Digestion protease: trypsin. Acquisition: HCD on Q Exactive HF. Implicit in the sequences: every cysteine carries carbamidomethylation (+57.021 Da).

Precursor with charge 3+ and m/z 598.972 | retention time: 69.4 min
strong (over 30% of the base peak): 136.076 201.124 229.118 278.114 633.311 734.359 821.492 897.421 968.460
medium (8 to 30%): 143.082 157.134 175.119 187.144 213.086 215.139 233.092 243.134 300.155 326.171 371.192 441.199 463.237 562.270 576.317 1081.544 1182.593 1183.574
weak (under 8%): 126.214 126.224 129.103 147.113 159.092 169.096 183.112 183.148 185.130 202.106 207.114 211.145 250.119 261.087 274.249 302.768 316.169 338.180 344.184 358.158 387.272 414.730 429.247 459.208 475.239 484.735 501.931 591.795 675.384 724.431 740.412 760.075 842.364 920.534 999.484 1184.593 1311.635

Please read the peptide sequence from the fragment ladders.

The 3+ precursor ion, m/z 598.972, has neutral mass 1793.894 Da.

y series | from C-terminus | start H2O + H+ (19.018):
y1 175.119: +156.101 = R
y2 338.180: +163.061 = Y
y3 475.239: +137.059 = H
y4 562.270: +87.031 = S
y5 633.311: +71.041 = A
y6 734.359: +101.048 = T
y7 897.421: +163.062 = Y
y8 968.460: +71.039 = A
y9 1081.544: +113.084 = L/I
y10 1182.593: +101.049 = T
y11 1311.635: +129.042 = E
MH+ exceeds the last y ion by 483.27, corresponding to a gap, left open

Starting from a proton (1.007), the b series reads from the N-terminus:
b2 143.082: +142.075 = possibly A + A
b4 371.192: +228.110 = a mass that would fit D + L/I, or E + V, or M + P

Given the precursor mass, the b ion at 371.192 and the y ion at 1311.635 break bonds that are 113.08 apart: L/I

Reading, N- to C-terminus: <gap 142.075><gap 228.110>LETLAYTASHYR (unresolved stretches are given as masses). Mass does not tell L from I, so L stands for either.

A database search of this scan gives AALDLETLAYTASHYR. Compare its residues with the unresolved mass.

- AA: calculated 142.074, observed 142.075
- LD: calculated 228.111, observed 228.110
Calculated mass 1793.895 Da; observed 1793.894 Da.

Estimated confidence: very strong
What each peak is: 136.076: Imm-Y, 143.082: b(2), 157.134: internal AL-CO, 175.119: y(1), 185.130: internal AL, 187.144: internal TL-CO, 201.124: internal LD-CO, 215.139: internal TL, 229.118: internal LD, 243.134: internal LE, 300.155: internal ALD, 326.171: internal LET-H2O, 338.180: y(2), 344.184: internal LET, 371.192: b(4), 459.208: internal DLET, 475.239: y(3), 484.735: y(8)++, 562.270: y(4), 591.795: y(10)++, 633.311: y(5), 734.359: y(6), 897.421: y(7), 968.460: y(8), 1081.544: y(9), 1182.593: y(10), 1311.635: y(11)